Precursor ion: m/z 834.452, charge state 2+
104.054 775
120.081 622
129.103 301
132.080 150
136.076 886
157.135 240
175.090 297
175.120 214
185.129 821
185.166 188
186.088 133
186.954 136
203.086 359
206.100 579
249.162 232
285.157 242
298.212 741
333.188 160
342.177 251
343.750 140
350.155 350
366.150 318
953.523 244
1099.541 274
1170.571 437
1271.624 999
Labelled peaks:
175.120,y1 +R
333.188,y3 +SA
1099.541,y11
1170.571,y12 +A
1271.624,y13 +T
185.129,b2 +AL
298.212,b3 +I
157.135,a2
Best candidate: ALIVTADAN[Ammonia-loss]EAVALSAR
Match probability: 35%
Neutral mass: 1666.889 Da

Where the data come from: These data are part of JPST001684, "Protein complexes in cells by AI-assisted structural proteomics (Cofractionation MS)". The sample was taken from Bacillus subtilis subsp. subtilis str. 168. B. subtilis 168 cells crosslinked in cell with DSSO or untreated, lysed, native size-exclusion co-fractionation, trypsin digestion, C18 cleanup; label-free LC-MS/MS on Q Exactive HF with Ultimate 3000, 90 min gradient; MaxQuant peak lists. The sample: strain: 168. Protein cleavage by trypsin.